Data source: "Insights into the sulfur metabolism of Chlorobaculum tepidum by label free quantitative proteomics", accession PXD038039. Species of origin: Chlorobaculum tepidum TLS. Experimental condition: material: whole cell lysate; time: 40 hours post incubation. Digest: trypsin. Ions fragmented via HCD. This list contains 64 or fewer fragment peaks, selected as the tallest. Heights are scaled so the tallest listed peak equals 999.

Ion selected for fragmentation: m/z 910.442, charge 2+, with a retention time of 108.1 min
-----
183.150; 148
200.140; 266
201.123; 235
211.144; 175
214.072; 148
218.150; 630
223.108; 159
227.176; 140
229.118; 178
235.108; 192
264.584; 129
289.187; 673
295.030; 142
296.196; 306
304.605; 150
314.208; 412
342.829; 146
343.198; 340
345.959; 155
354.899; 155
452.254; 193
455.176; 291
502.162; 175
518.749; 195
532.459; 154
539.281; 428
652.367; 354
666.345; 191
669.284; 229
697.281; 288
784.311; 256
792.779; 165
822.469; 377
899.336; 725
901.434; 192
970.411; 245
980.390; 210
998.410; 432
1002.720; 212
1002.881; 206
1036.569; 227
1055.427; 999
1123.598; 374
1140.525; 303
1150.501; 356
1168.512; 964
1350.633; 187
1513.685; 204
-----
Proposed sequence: LDESDHSDVGILSYAAK
Certainty: 99%
Explained intensity: 74%
Cleavages seen: 11 of 16
From protein: Delta-aminolevulinic acid dehydratase (hemB, Q8KCJ0)
Observed mass: 1818.869 Da
Specificity: one end was not made by the enzyme
Stretches of unproven order: L1-D2, E3-H6, A16-K17
Assignments:
y2	218.150
y3	289.187
y4	452.254
y5	539.281
y6	652.367
y8	822.469
y10	1036.569
y11	1123.598
b2	229.118
b6	697.281
b7	784.311
b8	899.336
b9	998.410
b10	1055.427
b11	1168.512
y2-H2O	200.140
b9-H2O	980.390
b11-H2O	1150.501
b14-H2O	1513.685
a2	201.123
a6	669.284
a9	970.411
a11	1140.525
precursor-H2O²⁺	901.434
internal-IL	227.176
internal-YA	235.108
internal-ILS-H2O	296.196
internal-ILS	314.208